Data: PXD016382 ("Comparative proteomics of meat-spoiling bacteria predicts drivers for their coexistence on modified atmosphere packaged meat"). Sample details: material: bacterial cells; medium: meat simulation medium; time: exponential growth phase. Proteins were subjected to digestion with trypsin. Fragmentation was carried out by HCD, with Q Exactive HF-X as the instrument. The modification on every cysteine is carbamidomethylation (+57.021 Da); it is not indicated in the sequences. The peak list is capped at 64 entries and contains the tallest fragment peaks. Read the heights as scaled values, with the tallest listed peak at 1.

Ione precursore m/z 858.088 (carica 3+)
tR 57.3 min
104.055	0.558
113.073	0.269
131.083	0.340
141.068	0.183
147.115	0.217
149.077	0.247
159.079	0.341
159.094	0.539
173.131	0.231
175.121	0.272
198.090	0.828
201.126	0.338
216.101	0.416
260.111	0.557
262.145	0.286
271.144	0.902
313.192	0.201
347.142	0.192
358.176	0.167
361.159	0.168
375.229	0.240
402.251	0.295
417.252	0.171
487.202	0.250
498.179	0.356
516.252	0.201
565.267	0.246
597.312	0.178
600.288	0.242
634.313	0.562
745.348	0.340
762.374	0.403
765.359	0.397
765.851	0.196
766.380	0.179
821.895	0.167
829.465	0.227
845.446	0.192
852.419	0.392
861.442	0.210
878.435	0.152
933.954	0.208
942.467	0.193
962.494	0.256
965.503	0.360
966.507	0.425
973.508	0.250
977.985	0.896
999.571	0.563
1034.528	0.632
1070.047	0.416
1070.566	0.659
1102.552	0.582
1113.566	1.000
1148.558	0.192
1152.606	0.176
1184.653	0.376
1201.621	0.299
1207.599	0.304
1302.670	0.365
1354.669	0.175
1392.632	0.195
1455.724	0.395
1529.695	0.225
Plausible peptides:
- GTGMSALAQILHDEGETVQGSDIDK | near certain
Calculated monoisotopic mass: 2571.2123 Da | Explained intensity: 50% | Taxon: Brochothrix thermosphacta | Observed mass: 2571.242 Da
Fragment assignments:
147.115,y1
262.145,y2
375.229,y3
634.313,y6
762.374,y7
861.442,y8
962.494,y9
1148.558,y11
1392.632,y13
1529.695,y14
821.895,y15²⁺
878.435,y16²⁺
942.467,y17²⁺
977.985,y18²⁺
1034.528,y19²⁺
1070.047,y20²⁺
1113.566,y21²⁺
1207.599,y23²⁺
159.079,b2
216.101,b3
347.142,b4
745.348,y7-NH3
933.954,y17-NH3²⁺
141.068,b2-H2O
198.090,b3-H2O
487.202,b6-H2O
600.288,b7-H2O
131.083,a2
852.419,prec-NH3³⁺
313.192,internal LAQ
104.055,immonium M
Probably co-isolated: SLANFNAGLENAIGGIR [z=2] - y1 175.121, b2 201.126, y4 402.251, y8 829.465, y10 999.571, y12 1184.653